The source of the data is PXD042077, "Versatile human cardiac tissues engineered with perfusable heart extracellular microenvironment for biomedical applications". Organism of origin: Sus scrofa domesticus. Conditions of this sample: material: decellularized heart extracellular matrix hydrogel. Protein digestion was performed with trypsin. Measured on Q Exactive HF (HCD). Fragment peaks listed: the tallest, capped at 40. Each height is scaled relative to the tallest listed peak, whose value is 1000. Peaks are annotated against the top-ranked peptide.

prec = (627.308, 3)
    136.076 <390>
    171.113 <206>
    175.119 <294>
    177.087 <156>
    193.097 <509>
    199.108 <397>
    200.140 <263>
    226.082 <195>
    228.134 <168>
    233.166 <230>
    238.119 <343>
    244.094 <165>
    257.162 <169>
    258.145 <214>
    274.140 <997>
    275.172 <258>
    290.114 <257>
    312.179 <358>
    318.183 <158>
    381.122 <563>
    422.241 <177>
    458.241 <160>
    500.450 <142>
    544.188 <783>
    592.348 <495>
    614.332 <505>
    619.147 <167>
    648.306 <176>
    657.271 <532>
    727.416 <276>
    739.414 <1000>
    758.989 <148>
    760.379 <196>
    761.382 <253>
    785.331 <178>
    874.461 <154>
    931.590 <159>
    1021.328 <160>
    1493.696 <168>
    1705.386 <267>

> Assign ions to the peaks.
m/z 275.172: y(2)+ +QK
m/z 422.241: y(3)+ +F
m/z 592.348: y(5)+ +GL
m/z 739.414: y(6)+ +F
m/z 381.122: b(2)+ +(cam)-YC(cam)
m/z 544.188: b(3)+ +Y
m/z 657.271: b(4)+ +L
m/z 785.331: b(5)+ +Q
m/z 257.162: y(2)-H2O+
m/z 258.145: y(2)-NH3+
m/z 193.097: a(1)+
m/z 171.113: internal GL
m/z 226.082: internal NE-H2O
m/z 244.094: internal NE
m/z 318.183: internal IFG
m/z 136.076: imm Y

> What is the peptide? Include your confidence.
(cam)-YC(cam)YLQNEIFGLFQK [90%]

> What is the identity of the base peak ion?
m/z 739.414 is identified as y(6)+, representing the last 6 residues (FGLFQK), charge 1+.